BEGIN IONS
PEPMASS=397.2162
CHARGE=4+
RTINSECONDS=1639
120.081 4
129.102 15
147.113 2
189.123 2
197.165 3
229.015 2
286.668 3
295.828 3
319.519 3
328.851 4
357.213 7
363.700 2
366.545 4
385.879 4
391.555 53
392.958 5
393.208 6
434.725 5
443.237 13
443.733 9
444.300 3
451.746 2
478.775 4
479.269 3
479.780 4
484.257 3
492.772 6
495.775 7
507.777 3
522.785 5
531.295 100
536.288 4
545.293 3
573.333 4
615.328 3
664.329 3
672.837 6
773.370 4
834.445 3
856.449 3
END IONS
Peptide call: KIDSQKLNFREHA
Confidence: very likely, 90%
Modified residues: none | Chemical formula: C69H112N22O21 | Calculated mass: 1584.8372 Da | Bond coverage: 5 of 12 | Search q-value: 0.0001 | Neutral mass: 1584.836 Da | Order taken from the database: K1-I2, S4-Q5, N8-A13
Assignments: 120.08 is imm. F, 357.21 is b3, 392.96 is precursor-NH3⁴⁺, 393.21 is precursor-NH3⁴⁺ 13C, 434.73 is y7-H2O²⁺, 443.73 is y7²⁺, 507.78 is y8²⁺, 615.33 is y10²⁺, 664.33 is y11-NH3²⁺, 672.84 is y11²⁺, 773.37 is y6

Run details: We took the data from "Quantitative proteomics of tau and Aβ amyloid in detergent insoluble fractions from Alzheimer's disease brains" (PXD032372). The sample derives from Homo sapiens. Experimental condition: material: frontal cortex; clinical group: Alzheimer's disease. Protease used: Lys-N. Instrument used: Orbitrap Eclipse. Fragmentation used: HCD.